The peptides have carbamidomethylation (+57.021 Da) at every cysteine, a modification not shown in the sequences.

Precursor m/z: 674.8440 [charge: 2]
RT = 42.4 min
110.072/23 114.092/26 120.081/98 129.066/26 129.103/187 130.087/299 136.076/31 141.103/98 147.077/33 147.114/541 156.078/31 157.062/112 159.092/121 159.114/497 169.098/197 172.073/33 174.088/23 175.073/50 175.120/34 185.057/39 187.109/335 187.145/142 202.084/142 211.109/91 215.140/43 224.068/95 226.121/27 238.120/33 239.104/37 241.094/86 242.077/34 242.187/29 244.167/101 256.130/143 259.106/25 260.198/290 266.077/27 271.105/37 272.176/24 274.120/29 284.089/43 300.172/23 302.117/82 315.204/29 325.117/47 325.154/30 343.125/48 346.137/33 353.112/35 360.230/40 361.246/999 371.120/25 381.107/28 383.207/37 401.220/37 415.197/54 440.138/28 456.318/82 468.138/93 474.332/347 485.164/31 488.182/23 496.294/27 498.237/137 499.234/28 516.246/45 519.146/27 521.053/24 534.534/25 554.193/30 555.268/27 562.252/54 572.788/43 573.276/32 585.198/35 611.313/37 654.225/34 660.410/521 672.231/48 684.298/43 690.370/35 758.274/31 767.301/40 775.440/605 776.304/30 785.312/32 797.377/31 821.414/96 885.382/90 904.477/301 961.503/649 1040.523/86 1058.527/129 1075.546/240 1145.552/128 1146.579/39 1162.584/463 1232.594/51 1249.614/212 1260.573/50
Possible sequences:
  VSSNGEDWITIK, near certain
Formula: C59H93N15O21
Share of listed intensity explained: 77%
Source protein: Neuropilin-1 (NRP1, O14786)
Location: 362-373
Species: Homo sapiens
Residues the ladder does not order: none
Assigned peaks: 147.114 (y1); 260.198 (y2); 361.246 (y3); 474.332 (y4); 660.410 (y5); 775.440 (y6); 904.477 (y7); 961.503 (y8); 1075.546 (y9); 1162.584 (y10); 1249.614 (y11); 187.109 (b2); 129.103 (y1-H2O); 130.087 (y1-NH3); 242.187 (y2-H2O); 456.318 (y4-H2O); 1058.527 (y9-NH3); 1145.552 (y10-NH3); 572.788 (y10-H2O(2+)); 573.276 (y10-NH3(2+)); 1232.594 (y11-NH3); 169.098 (b2-H2O); 256.130 (b3-H2O); 159.114 (a2); 147.077 (internal SS-CO); 157.062 (internal SS-H2O); 172.073 (internal NG); 174.088 (internal SN-CO); 175.073 (internal SS); 187.145 (internal IT-CO); 202.084 (internal SN); 215.140 (internal IT); 241.094 (internal SNG-H2O); 259.106 (internal SNG); 272.176 (internal WI-CO); 274.120 (internal DW-CO); 300.172 (internal WI); 302.117 (internal DW); 346.137 (internal SSNG); 383.207 (internal WIT-H2O); 401.220 (internal WIT); 415.197 (internal DWI); 488.182 (internal GEDW); 516.246 (internal DWIT); 159.092 (immonium W)

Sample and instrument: This sample is of Homo sapiens origin. Precursor fragmentation: HCD.